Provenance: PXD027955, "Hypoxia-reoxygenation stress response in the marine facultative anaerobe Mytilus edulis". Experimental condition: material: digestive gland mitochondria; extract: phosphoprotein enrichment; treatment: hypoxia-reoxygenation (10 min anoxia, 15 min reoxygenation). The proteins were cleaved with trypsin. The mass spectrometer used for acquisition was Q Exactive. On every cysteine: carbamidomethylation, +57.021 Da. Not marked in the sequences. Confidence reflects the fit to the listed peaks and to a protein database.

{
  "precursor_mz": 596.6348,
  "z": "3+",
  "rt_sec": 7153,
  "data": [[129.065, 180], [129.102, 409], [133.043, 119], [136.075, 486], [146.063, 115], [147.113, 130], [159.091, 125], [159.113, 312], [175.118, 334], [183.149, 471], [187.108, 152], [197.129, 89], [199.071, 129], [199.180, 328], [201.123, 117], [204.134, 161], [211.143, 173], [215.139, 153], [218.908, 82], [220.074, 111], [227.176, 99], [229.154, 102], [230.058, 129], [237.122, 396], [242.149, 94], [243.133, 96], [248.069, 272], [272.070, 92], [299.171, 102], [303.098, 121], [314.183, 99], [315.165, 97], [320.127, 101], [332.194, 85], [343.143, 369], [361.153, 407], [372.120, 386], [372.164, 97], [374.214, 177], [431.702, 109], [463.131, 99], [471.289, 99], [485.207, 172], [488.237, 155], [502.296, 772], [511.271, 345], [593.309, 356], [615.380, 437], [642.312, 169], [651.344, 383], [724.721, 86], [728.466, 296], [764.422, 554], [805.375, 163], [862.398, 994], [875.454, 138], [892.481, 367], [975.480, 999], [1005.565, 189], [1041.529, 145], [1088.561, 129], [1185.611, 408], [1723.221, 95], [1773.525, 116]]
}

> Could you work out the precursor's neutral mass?
Take the m/z, subtract 1.00728, multiply what remains by 3, and you get 1786.883 Da.

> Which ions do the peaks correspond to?
* 133.04 = a1
* 136.08 = immonium Y
* 175.12 = y1
* 183.15 = internal PI-CO
* 199.18 = internal LL-CO
* 201.12 = internal SL
* 211.14 = internal PI
* 215.14 = internal LE-CO
* 220.07 = a2
* 227.18 = internal LL
* 230.06 = b2-H2O
* 243.13 = internal LE
* 248.07 = b2
* 343.14 = b3-H2O
* 361.15 = b3
* 374.21 = y3
* 431.70 = y7++
* 511.27 = y4
* 593.31 = y10++
* 642.31 = y5
* 805.38 = y6
* 862.40 = y7
* 975.48 = y8
* 1088.56 = y9
* 1185.61 = y10

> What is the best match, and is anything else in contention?
CSLLEPILGYMHAQR (0.99)

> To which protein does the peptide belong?
APPL1 (MEDL_13480, A0A8S3QWJ6), residues 194 to 208.